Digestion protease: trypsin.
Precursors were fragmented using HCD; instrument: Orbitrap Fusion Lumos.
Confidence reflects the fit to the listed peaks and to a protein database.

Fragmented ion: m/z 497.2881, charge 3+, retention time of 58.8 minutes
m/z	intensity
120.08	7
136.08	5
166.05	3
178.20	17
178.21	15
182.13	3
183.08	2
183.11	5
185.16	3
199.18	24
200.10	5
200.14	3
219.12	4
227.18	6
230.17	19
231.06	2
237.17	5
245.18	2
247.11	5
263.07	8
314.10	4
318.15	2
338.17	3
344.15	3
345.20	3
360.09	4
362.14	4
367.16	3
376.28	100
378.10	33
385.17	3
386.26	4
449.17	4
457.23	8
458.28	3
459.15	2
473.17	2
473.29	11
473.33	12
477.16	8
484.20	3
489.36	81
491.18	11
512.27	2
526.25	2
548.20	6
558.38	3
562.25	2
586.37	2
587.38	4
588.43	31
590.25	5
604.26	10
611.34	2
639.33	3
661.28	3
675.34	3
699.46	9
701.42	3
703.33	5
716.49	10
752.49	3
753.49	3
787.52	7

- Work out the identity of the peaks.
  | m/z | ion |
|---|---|
| 376.28 | y1 |
| 489.36 | y2 |
| 245.18 | y2 2+ |
| 588.43 | y3 |
| 716.49 | y4 |
| 787.52 | y5 |
| 227.18 | b2 |
| 457.23 | b4 |
| 604.26 | b5 |
| 703.33 | b6 |
| 699.46 | y4-NH3 |
| 639.33 | b6-CH4SO |
| 199.18 | a2 |
| 675.34 | a6 |
| 200.10 | AQ internal |
| 219.12 | M[+15.9949]V-CO internal |
| 231.06 | DD internal |
| 247.11 | M[+15.9949]V internal |
| 263.07 | DM[+15.9949] internal |
| 318.15 | M[+15.9949]VA internal |
| 344.15 | IDD internal |
| 362.14 | DM[+15.9949]V internal |
| 378.10 | DDM[+15.9949] internal |
| 477.16 | DDM[+15.9949]V internal |
| 491.18 | IDDM[+15.9949] internal |
| 230.17 | intact tag |

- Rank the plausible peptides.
  1) LIDDM[+15.9949]VAQVLK[+229.1629] [almost certain, 99%]

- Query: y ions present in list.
  y1, y2, y3, y4 and y5.

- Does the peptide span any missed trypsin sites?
  No, none.

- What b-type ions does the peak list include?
  b2, b4, b5 and b6.

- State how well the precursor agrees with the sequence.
  m/z (calc) = 497.2881; error = 0.0 ppm.